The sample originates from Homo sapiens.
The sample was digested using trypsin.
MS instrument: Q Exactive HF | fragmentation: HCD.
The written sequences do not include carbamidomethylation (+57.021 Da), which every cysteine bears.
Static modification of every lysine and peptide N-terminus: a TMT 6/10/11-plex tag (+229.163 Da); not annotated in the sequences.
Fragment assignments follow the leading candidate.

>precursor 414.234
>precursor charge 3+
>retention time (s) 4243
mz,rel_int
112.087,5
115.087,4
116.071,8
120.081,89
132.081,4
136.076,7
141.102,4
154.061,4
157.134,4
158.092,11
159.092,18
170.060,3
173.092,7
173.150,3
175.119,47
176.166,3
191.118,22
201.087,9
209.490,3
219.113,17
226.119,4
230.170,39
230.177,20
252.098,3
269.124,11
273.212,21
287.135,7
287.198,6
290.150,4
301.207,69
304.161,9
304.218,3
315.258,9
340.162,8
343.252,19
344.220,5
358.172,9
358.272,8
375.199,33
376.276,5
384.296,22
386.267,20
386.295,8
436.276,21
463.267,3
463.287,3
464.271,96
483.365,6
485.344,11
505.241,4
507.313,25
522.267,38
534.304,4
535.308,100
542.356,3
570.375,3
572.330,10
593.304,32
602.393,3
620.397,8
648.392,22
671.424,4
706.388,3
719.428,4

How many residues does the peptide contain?
Residue count: 9.

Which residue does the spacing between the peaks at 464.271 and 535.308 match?
gap=71.037; residue=alanine (A); residue mass=71.037

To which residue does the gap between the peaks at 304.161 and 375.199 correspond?
Delta = 71.038; match: alanine (A) (residue mass 71.037).

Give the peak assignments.
175.119 y(1); 304.161 y(2); 375.199 y(3); 522.267 y(4); 593.304 y(5); 706.388 y(6); 301.207 b(1); 464.271 b(2); 535.308 b(3); 648.392 b(4); 719.428 b(5); 158.092 y(1)-NH3; 287.135 y(2)-NH3; 358.172 y(3)-NH3; 505.241 y(4)-NH3; 273.212 a(1); 436.276 a(2); 507.313 a(3); 620.397 a(4); 173.092 int(AE-CO); 191.118 int(AF-CO); 201.087 int(AE); 219.113 int(AF); 290.150 int(AFA); 112.087 imm R-NH3; 120.081 imm F; 136.076 imm Y; 230.170 cleaved tag

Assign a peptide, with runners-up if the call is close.
AYALAFAER [0.99]

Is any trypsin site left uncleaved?
No missed cleavages.

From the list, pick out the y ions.
y1, y2, y3, y4, y5 and y6.

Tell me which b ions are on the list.
b1, b2, b3, b4 and b5.

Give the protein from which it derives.
Peroxisomal multifunctional enzyme type 2 (HSD17B4, P51659), residues 24 to 32.